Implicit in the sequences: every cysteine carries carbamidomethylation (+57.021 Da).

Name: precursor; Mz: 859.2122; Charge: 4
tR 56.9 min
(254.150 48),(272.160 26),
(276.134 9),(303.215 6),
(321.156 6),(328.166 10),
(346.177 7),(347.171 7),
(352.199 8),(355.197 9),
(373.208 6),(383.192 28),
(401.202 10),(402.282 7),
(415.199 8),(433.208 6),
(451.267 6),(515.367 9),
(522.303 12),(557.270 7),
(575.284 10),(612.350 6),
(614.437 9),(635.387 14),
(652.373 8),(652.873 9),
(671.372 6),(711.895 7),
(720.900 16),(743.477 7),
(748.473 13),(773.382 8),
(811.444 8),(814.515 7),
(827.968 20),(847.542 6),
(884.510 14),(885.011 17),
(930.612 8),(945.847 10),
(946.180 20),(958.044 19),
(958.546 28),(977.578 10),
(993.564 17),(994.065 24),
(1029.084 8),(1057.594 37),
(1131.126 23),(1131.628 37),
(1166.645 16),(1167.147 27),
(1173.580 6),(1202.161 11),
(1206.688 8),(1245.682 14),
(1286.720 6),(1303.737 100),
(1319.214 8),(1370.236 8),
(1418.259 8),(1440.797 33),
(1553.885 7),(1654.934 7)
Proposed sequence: GITEPTPTFSAAFGAAFLTLHPTQYAEVLVKR, probability 99%
Mods: none | Monoisotopic mass: 3432.8082 Da | Precursor error: +3.4 ppm | Share of listed intensity explained: 86% | Bond coverage: 25 of 31 | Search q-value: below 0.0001 | From protein: Phosphoenolpyruvate carboxykinase (ATP) (pckA, B6EGP7) | Location: 397-428
Labelled peaks: b3-H2O 254.15 | b3 272.16 | AFG internal 276.13 | y2 303.22 | PTF-H2O internal 328.17 | PTF internal 346.18 | AAFG internal 347.17 | TLH internal 352.20 | a4 373.21 | b4-H2O 383.19 | b4 401.20 | y3 402.28 | PTFS internal 433.21 | y4 515.37 | PTFSAA internal 575.28 | y5 614.44 | y11++ 652.37 | y11++ iso1 652.87 | y12-H2O++ 711.90 | y12++ 720.90 | y6 743.48 | y7 814.52 | y14++ 827.97 | y15++ 884.51 | y15++ iso1 885.01 | y26+++ 945.85 | y26+++ iso1 946.18 | y16++ 958.04 | y16++ iso1 958.55 | y8 977.58 | y17++ 993.56 | y17++ iso1 994.07 | y18++ 1029.08 | y19++ 1057.59 | y20++ 1131.13 | y20++ iso1 1131.63 | y21++ 1166.65 | y21++ iso1 1167.15 | b12 1173.58 | y22++ 1202.16 | y10 1206.69 | y23++ 1245.68 | y11-NH3 1286.72 | y11 1303.74 | y24++ 1319.21 | y26++ 1418.26 | y12 1440.80 | y13 1553.89 | y14 1654.93
Probably co-isolated: YADDYDFQTDSDCEVILALYR/3 at m/z 858.05, with y3 451.27 | y4 522.30 | y5 635.39 | y6 748.47 | y7 847.54

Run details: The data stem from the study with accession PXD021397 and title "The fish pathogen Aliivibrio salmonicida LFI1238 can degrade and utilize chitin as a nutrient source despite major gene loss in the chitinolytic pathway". The material is from Aliivibrio salmonicida LFI1238. The sample: strain: LFI1238; medium: minimal medium with 1% beta-chitin as sole carbon source; time: mid-exponential phase. The proteins underwent trypsin digestion. Setup: Q Exactive, HCD.